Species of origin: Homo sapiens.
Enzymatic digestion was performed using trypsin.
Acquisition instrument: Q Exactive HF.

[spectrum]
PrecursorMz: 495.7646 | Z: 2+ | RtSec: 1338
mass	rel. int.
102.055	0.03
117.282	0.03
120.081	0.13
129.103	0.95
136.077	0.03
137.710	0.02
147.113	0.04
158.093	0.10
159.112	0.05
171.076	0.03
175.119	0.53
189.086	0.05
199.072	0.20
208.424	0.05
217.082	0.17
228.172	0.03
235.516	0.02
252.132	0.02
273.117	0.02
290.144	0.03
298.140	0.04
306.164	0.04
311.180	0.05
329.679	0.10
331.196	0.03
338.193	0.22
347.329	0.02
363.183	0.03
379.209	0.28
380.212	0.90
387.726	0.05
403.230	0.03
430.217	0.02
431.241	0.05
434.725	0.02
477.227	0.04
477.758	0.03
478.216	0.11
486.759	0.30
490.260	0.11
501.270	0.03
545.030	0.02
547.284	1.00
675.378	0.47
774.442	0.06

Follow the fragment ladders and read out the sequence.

A neutral mass of 989.515 Da follows from the precursor at m/z 495.7646 with charge 2+.

y series from the C-terminal end, starting value H2O + H+ (19.018):
y1 175.119: +156.101 = R
y2 290.144: +115.025 = D
y3 403.230: +113.086 = L/I
y4 490.260: +87.030 = S
y5 547.284: +57.024 = G
y6 675.378: +128.094 = K
y7 774.442: +99.064 = V
Whole peptide (MH+) minus the last y ion: 216.08 = tentatively D + T, or E + S, order unknown

The b ladder begins at 1.007 (a proton) and is read from the N-terminus:
b2 217.082: +216.075 = tentatively D + T, or E + S, order unknown
b ion 501.270: +284.188 = tentatively K + R, order unknown

So far the sequence reads [216.075 Da]VKGSLDR, with masses in place of the unread parts. L stands for leucine or isoleucine, which have the same mass.

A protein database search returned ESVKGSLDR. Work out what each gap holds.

216.075: ES, 216.075 by calculation
Calculated mass 989.514 Da; observed 989.515 Da.

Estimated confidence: high, 99%
Assignments:
y1 175.119
y2 290.144
y3 403.230
y4 490.260
y5 547.284
y6 675.378
y6++ 338.193
y7 774.442
y7++ 387.726
y8++ 431.241
b2 217.082
b5 501.270
y1-NH3 158.093
y2-NH3 273.117
y6-NH3++ 329.679
y7-NH3++ 379.209
b2-H2O 199.072
b3-H2O 298.140
a1 102.055
a2 189.086
parent-H2O++ 486.759
internal VK 228.172